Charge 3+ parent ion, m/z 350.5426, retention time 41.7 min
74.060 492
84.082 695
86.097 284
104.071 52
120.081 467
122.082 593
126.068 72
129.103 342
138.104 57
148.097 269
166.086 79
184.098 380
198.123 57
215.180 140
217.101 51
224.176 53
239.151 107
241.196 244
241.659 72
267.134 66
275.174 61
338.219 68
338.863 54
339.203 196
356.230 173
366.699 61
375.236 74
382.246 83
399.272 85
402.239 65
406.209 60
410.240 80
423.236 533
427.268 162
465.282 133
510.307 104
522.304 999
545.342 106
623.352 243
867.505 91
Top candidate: KINATVRTF (near certain, 99%)
Calculated monoisotopic mass: 1048.6029 Da
Mass error: +2.9 ppm
Explained intensity: 62%
Bond coverage: 6 of 8
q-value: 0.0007
From protein: Roquin-2 (RC3H2, Q9HBD1)
Position in protein: 449-457
Organism: Homo sapiens
Order taken from the database: K1-N3
Peaks accounted for: Imm-T 74.060, Imm-K-NH3 84.082, Imm-L/I 86.097, Imm-F 120.081, y1 166.086, b2-H2O 224.176, y2 267.134, b3-H2O 338.219, b3-NH3 339.203, b3 356.230, a4 399.272, y3-NH3 406.209, b4-NH3 410.240, y3 423.236, b4 427.268, b5-H2O 510.307, y4 522.304, y5 623.352, b8-NH3 867.505

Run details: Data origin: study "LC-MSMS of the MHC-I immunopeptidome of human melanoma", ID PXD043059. Taxon: Homo sapiens. Conditions of this sample: extract: MHC class I immunoprecipitated peptides. Prep note: protease digestion skipped. These spectra were measured on orbitrap.